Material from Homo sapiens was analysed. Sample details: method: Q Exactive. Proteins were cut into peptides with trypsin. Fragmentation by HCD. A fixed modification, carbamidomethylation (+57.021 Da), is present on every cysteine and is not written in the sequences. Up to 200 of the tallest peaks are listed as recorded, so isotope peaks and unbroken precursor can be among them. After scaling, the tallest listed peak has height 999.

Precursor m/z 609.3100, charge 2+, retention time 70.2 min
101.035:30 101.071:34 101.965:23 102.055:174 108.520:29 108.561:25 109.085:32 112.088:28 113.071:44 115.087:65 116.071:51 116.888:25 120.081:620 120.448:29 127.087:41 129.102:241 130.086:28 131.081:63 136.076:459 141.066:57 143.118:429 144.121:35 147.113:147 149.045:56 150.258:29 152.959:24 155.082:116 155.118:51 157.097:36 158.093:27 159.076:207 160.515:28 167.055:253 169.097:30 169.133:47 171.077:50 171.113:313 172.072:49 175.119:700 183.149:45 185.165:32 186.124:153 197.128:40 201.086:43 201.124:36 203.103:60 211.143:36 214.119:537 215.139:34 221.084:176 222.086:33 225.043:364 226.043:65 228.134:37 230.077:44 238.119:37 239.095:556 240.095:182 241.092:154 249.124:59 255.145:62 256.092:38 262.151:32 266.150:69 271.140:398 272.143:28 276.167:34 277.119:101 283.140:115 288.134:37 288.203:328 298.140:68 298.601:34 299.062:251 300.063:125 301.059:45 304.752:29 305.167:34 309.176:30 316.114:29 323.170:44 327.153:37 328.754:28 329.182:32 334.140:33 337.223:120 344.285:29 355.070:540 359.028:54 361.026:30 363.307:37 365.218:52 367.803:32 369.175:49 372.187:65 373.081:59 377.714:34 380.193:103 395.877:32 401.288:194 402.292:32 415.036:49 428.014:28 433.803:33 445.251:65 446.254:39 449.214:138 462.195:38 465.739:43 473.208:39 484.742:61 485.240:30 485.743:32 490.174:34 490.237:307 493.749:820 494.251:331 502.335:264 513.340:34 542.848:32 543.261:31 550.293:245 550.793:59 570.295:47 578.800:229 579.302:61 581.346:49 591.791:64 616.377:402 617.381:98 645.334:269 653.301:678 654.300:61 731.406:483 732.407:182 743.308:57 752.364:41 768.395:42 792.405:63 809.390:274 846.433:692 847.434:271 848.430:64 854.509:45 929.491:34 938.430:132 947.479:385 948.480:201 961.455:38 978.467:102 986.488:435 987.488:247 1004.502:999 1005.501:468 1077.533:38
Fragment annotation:
y1	175.119
y2	288.203
y3	401.288
y4	502.335
y5	616.377
y6	731.406
y7	846.433
y8	947.479
y9	1004.502
b1	101.035
b2	214.119
b3	271.140
b4	372.187
y1-NH3	158.093
y9-H2O	986.488
y9-H2O²⁺	493.749
y10-H2O²⁺	550.293
a2	186.124
int(GT-CO)	131.081
int(GT-H2O)	141.066
int(LG-CO)	143.118
int(GT)	159.076
int(LG)	171.113
int(TL-H2O)	197.128
int(TL)	215.139
int(DN)	230.077
int(NTL)	329.182
imm. R-NH3	112.088
int(LG-CO) 13C	144.121
b3 13C	272.143
y3 13C	402.292
y9-H2O²⁺ 13C	494.251
y10-H2O²⁺ 13C	550.793
y5 13C	617.381
y6 13C	732.407
y7 13C	847.434
y7 13C2	848.430
y8 13C	948.480
y9-H2O 13C	987.488
y9 13C	1005.501
Proposed peptides:
  (carb)-GLGTDDNTLIR, probability 99%
Monoisotopic mass: 1216.6048 Da
Error: +0.5 ppm
Explained intensity: 50%
Organism: Homo sapiens
Residues the ladder does not order: none